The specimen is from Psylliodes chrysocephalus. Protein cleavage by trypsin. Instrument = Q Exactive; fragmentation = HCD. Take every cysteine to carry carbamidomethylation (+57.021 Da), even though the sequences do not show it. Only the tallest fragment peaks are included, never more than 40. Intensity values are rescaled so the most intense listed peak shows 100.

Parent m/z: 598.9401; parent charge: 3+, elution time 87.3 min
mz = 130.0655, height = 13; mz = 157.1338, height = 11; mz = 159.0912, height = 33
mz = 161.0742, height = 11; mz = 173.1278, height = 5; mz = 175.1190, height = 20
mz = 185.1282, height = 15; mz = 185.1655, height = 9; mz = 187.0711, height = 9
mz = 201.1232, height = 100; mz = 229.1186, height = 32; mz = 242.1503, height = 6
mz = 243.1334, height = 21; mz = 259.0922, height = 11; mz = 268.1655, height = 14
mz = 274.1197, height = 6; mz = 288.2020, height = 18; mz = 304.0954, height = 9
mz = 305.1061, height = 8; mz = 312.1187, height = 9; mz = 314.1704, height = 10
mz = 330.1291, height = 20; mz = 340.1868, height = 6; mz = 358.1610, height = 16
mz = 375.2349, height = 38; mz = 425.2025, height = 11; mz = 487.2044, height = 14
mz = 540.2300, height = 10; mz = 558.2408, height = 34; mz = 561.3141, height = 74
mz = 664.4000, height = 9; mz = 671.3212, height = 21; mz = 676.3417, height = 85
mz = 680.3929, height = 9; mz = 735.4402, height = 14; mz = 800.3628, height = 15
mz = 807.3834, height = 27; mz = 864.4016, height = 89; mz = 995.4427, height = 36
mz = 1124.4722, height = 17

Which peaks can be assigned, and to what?
175.12 (y(1) +R), 288.20 (y(2) +L), 375.23 (y(3) +S), 561.31 (y(4) +W), 676.34 (y(5) +D), 807.38 (y(6) +M), 864.40 (y(7) +G), 995.44 (y(8) +M), 229.12 (b(2) +DL), 358.16 (b(3) +E), 487.20 (b(4) +E), 558.24 (b(5) +A), 671.32 (b(6) +L), 800.36 (b(7) +E), 540.23 (b(5)-H2O), 201.12 (a(2)), 157.13 (AL-CO internal), 185.13 (AL internal), 243.13 (LE internal), 259.09 (EE internal), 274.12 (WS internal), 304.10 (GMD internal), 312.12 (EEA-H2O internal), 314.17 (EAL internal), 330.13 (EEA internal), 159.09 (W immonium)

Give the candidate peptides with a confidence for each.
DLEEALEMGMDWSLR [99%]

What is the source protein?
RNA-splicing ligase RtcB homolog (PSYICH_LOCUS1867, A0A9P0CDR0), residues 168 to 182.

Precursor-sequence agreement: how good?
A theoretical m/z of 598.9394 puts the error at +1.1 ppm.

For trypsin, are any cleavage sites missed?
It has none.